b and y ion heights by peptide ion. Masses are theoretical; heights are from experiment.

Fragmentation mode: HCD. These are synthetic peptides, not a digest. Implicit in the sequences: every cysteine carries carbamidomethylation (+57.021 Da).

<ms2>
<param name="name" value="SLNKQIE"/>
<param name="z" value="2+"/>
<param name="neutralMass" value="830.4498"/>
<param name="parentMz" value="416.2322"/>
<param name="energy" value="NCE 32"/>
<peaks>
  <p mz="148.060" intensity="99.0" assignment="y(1)"/>
  <p mz="201.123" intensity="46.0" assignment="b(2)"/>
  <p mz="261.145" intensity="14.0" assignment="y(2)"/>
  <p mz="315.166" intensity="12.0" assignment="b(3)"/>
  <p mz="389.203" intensity="14.0" assignment="y(3)"/>
  <p mz="443.261" intensity="23.0" assignment="b(4)"/>
  <p mz="517.298" intensity="25.0" assignment="y(4)"/>
  <p mz="571.320" intensity="100.0" assignment="b(5)"/>
  <p mz="631.341" intensity="48.0" assignment="y(5)"/>
  <p mz="684.404" intensity="12.0" assignment="b(6)"/>
</peaks>
</ms2>

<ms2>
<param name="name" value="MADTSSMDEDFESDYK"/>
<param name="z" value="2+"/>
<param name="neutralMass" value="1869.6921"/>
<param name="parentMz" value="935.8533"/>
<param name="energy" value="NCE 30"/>
<peaks>
  <p mz="147.113" intensity="15.0" assignment="y(1)"/>
  <p mz="203.085" intensity="71.0" assignment="b(2)"/>
  <p mz="310.176" intensity="62.0" assignment="y(2)"/>
  <p mz="318.112" intensity="85.0" assignment="b(3)"/>
  <p mz="419.159" intensity="35.0" assignment="b(4)"/>
  <p mz="425.203" intensity="16.0" assignment="y(3)"/>
  <p mz="506.192" intensity="6.0" assignment="b(5)"/>
  <p mz="512.235" intensity="61.0" assignment="y(4)"/>
  <p mz="593.224" intensity="4.0" assignment="b(6)"/>
  <p mz="641.278" intensity="33.0" assignment="y(5)"/>
  <p mz="788.346" intensity="46.0" assignment="y(6)"/>
  <p mz="903.373" intensity="40.0" assignment="y(7)"/>
  <p mz="1032.416" intensity="55.0" assignment="y(8)"/>
  <p mz="1147.443" intensity="100.0" assignment="y(9)"/>
  <p mz="1278.483" intensity="65.0" assignment="y(10)"/>
  <p mz="1365.515" intensity="90.0" assignment="y(11)"/>
  <p mz="1452.547" intensity="63.0" assignment="y(12)"/>
  <p mz="1553.595" intensity="23.0" assignment="y(13)"/>
  <p mz="1668.622" intensity="20.0" assignment="y(14)"/>
</peaks>
</ms2>

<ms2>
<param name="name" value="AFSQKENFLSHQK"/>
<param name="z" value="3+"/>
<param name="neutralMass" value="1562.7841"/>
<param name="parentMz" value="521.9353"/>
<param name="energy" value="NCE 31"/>
<peaks>
  <p mz="147.113" intensity="2.0" assignment="y(1)"/>
  <p mz="219.113" intensity="13.0" assignment="b(2)"/>
  <p mz="275.171" intensity="6.0" assignment="y(2)"/>
  <p mz="306.145" intensity="1.0" assignment="b(3)"/>
  <p mz="306.677" intensity="3.0" assignment="y(5)²⁺"/>
  <p mz="412.230" intensity="6.0" assignment="y(3)"/>
  <p mz="437.233" intensity="1.0" assignment="y(7)²⁺"/>
  <p mz="499.262" intensity="26.0" assignment="y(4)"/>
  <p mz="501.754" intensity="2.0" assignment="y(8)²⁺"/>
  <p mz="565.801" intensity="14.0" assignment="y(9)²⁺"/>
  <p mz="612.346" intensity="14.0" assignment="y(5)"/>
  <p mz="629.831" intensity="5.0" assignment="y(10)²⁺"/>
  <p mz="673.347" intensity="100.0" assignment="y(11)²⁺"/>
  <p mz="691.341" intensity="2.0" assignment="b(6)"/>
  <p mz="746.881" intensity="15.0" assignment="y(12)²⁺"/>
  <p mz="759.415" intensity="5.0" assignment="y(6)"/>
  <p mz="805.384" intensity="6.0" assignment="b(7)"/>
  <p mz="873.458" intensity="7.0" assignment="y(7)"/>
  <p mz="952.452" intensity="6.0" assignment="b(8)"/>
  <p mz="1002.500" intensity="11.0" assignment="y(8)"/>
  <p mz="1130.595" intensity="6.0" assignment="y(9)"/>
</peaks>
</ms2>

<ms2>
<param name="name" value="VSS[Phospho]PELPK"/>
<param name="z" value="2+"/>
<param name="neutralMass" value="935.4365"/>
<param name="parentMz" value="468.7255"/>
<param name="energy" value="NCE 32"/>
<peaks>
  <p mz="147.113" intensity="14.0" assignment="y(1)"/>
  <p mz="187.108" intensity="19.0" assignment="b(2)"/>
  <p mz="244.166" intensity="100.0" assignment="y(2)"/>
  <p mz="292.176" intensity="22.0" assignment="y(5)²⁺"/>
  <p mz="354.106" intensity="4.0" assignment="b(3)"/>
  <p mz="357.250" intensity="29.0" assignment="y(3)"/>
  <p mz="419.191" intensity="3.0" assignment="y(7)²⁺"/>
  <p mz="486.292" intensity="11.0" assignment="y(4)"/>
  <p mz="580.201" intensity="4.0" assignment="b(5)"/>
  <p mz="583.345" intensity="74.0" assignment="y(5)"/>
  <p mz="750.343" intensity="9.0" assignment="y(6)"/>
  <p mz="837.375" intensity="29.0" assignment="y(7)"/>
</peaks>
</ms2>

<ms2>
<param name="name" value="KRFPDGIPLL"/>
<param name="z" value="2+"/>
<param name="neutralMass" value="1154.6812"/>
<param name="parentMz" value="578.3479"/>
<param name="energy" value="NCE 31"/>
<peaks>
  <p mz="132.102" intensity="3.0" assignment="y(1)"/>
  <p mz="245.186" intensity="10.0" assignment="y(2)"/>
  <p mz="285.203" intensity="2.0" assignment="b(2)"/>
  <p mz="342.239" intensity="57.0" assignment="y(3)"/>
  <p mz="351.190" intensity="1.0" assignment="b(6)²⁺"/>
  <p mz="407.732" intensity="8.0" assignment="b(7)²⁺"/>
  <p mz="432.272" intensity="1.0" assignment="b(3)"/>
  <p mz="455.323" intensity="1.0" assignment="y(4)"/>
  <p mz="456.259" intensity="24.0" assignment="b(8)²⁺"/>
  <p mz="512.801" intensity="14.0" assignment="b(9)²⁺"/>
  <p mz="644.352" intensity="10.0" assignment="b(5)"/>
  <p mz="701.373" intensity="19.0" assignment="b(6)"/>
  <p mz="814.457" intensity="100.0" assignment="b(7)"/>
  <p mz="911.510" intensity="9.0" assignment="b(8)"/>
  <p mz="1024.594" intensity="5.0" assignment="b(9)"/>
</peaks>
</ms2>

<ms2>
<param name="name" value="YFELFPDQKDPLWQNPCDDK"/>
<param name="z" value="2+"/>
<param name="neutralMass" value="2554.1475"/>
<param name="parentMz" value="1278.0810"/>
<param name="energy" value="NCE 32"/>
<peaks>
  <p mz="147.113" intensity="3.0" assignment="y(1)"/>
  <p mz="262.140" intensity="12.0" assignment="y(2)"/>
  <p mz="311.139" intensity="54.0" assignment="b(2)"/>
  <p mz="377.167" intensity="12.0" assignment="y(3)"/>
  <p mz="440.182" intensity="93.0" assignment="b(3)"/>
  <p mz="537.197" intensity="10.0" assignment="y(4)"/>
  <p mz="553.266" intensity="37.0" assignment="b(4)"/>
  <p mz="634.250" intensity="100.0" assignment="y(5)"/>
  <p mz="700.334" intensity="11.0" assignment="b(5)"/>
  <p mz="748.293" intensity="41.0" assignment="y(6)"/>
  <p mz="876.352" intensity="20.0" assignment="y(7)"/>
  <p mz="928.418" intensity="30.0" assignment="y(15)²⁺"/>
  <p mz="1001.952" intensity="11.0" assignment="y(16)²⁺"/>
  <p mz="1058.494" intensity="5.0" assignment="y(17)²⁺"/>
  <p mz="1062.431" intensity="27.0" assignment="y(8)"/>
  <p mz="1123.015" intensity="3.0" assignment="y(18)²⁺"/>
  <p mz="1175.515" intensity="3.0" assignment="y(9)"/>
  <p mz="1272.568" intensity="64.0" assignment="y(10)"/>
  <p mz="1283.594" intensity="21.0" assignment="b(10)"/>
  <p mz="1387.595" intensity="15.0" assignment="y(11)"/>
  <p mz="1493.731" intensity="7.0" assignment="b(12)"/>
  <p mz="1515.690" intensity="5.0" assignment="y(12)"/>
  <p mz="1643.748" intensity="5.0" assignment="y(13)"/>
  <p mz="1855.828" intensity="19.0" assignment="y(15)"/>
  <p mz="1921.912" intensity="5.0" assignment="b(15)"/>
</peaks>
</ms2>

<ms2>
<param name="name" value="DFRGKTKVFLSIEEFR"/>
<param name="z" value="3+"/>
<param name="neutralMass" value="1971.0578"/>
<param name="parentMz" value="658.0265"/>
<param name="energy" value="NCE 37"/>
<peaks>
  <p mz="175.119" intensity="95.5" assignment="y(1)"/>
  <p mz="226.119" intensity="4.5" assignment="y(3)²⁺"/>
  <p mz="322.187" intensity="34.3" assignment="y(2)"/>
  <p mz="417.235" intensity="26.9" assignment="b(7)²⁺"/>
  <p mz="419.204" intensity="9.0" assignment="b(3)"/>
  <p mz="451.230" intensity="7.5" assignment="y(3)"/>
  <p mz="466.769" intensity="14.9" assignment="b(8)²⁺"/>
  <p mz="540.303" intensity="17.9" assignment="b(9)²⁺"/>
  <p mz="580.273" intensity="20.9" assignment="y(4)"/>
  <p mz="596.846" intensity="16.4" assignment="b(10)²⁺"/>
  <p mz="604.320" intensity="16.4" assignment="b(5)"/>
  <p mz="640.362" intensity="9.0" assignment="b(11)²⁺"/>
  <p mz="693.357" intensity="23.9" assignment="y(5)"/>
  <p mz="705.368" intensity="9.0" assignment="b(6)"/>
  <p mz="780.389" intensity="100.0" assignment="y(6)"/>
  <p mz="833.463" intensity="25.4" assignment="b(7)"/>
  <p mz="893.473" intensity="50.7" assignment="y(7)"/>
  <p mz="1040.541" intensity="49.2" assignment="y(8)"/>
  <p mz="1139.609" intensity="11.9" assignment="y(9)"/>
</peaks>
</ms2>

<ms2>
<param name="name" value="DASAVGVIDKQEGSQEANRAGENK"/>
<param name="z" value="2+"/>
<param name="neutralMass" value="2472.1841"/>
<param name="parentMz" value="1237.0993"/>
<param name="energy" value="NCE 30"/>
<peaks>
  <p mz="274.103" intensity="8.3" assignment="b(3)"/>
  <p mz="345.140" intensity="41.7" assignment="b(4)"/>
  <p mz="444.209" intensity="33.3" assignment="b(5)"/>
  <p mz="501.230" intensity="50.0" assignment="b(6)"/>
  <p mz="518.257" intensity="16.7" assignment="y(5)"/>
  <p mz="600.299" intensity="58.3" assignment="b(7)"/>
  <p mz="713.383" intensity="16.7" assignment="b(8)"/>
  <p mz="788.401" intensity="8.3" assignment="y(7)"/>
  <p mz="823.398" intensity="75.0" assignment="y(15)²⁺"/>
  <p mz="828.410" intensity="16.7" assignment="b(9)"/>
  <p mz="859.438" intensity="25.0" assignment="y(8)"/>
  <p mz="880.912" intensity="25.0" assignment="y(16)²⁺"/>
  <p mz="937.454" intensity="33.3" assignment="y(17)²⁺"/>
  <p mz="978.474" intensity="8.3" assignment="b(19)²⁺"/>
  <p mz="986.988" intensity="16.7" assignment="y(18)²⁺"/>
  <p mz="988.481" intensity="8.3" assignment="y(9)"/>
  <p mz="1015.499" intensity="91.7" assignment="y(19)²⁺"/>
  <p mz="1065.033" intensity="33.3" assignment="y(20)²⁺"/>
  <p mz="1084.563" intensity="16.7" assignment="b(11)"/>
  <p mz="1100.551" intensity="25.0" assignment="y(21)²⁺"/>
  <p mz="1107.025" intensity="41.7" assignment="b(22)²⁺"/>
  <p mz="1116.539" intensity="8.3" assignment="y(10)"/>
  <p mz="1144.067" intensity="33.3" assignment="y(22)²⁺"/>
  <p mz="1164.047" intensity="41.7" assignment="b(23)²⁺"/>
  <p mz="1179.586" intensity="100.0" assignment="y(23)²⁺"/>
  <p mz="1213.606" intensity="25.0" assignment="b(12)"/>
  <p mz="1260.593" intensity="33.3" assignment="y(12)"/>
  <p mz="1389.635" intensity="16.7" assignment="y(13)"/>
</peaks>
</ms2>

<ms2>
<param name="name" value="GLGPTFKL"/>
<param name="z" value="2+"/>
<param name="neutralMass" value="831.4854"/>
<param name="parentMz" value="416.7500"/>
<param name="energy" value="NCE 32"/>
<peaks>
  <p mz="132.102" intensity="20.0" assignment="y(1)"/>
  <p mz="171.113" intensity="77.0" assignment="b(2)"/>
  <p mz="228.134" intensity="20.0" assignment="b(3)"/>
  <p mz="254.660" intensity="1.0" assignment="y(4)²⁺"/>
  <p mz="260.197" intensity="86.0" assignment="y(2)"/>
  <p mz="303.186" intensity="70.0" assignment="y(5)²⁺"/>
  <p mz="331.697" intensity="8.0" assignment="y(6)²⁺"/>
  <p mz="351.203" intensity="9.0" assignment="b(7)²⁺"/>
  <p mz="407.265" intensity="45.0" assignment="y(3)"/>
  <p mz="508.313" intensity="53.0" assignment="y(4)"/>
  <p mz="605.366" intensity="29.0" assignment="y(5)"/>
  <p mz="662.387" intensity="100.0" assignment="y(6)"/>
</peaks>
</ms2>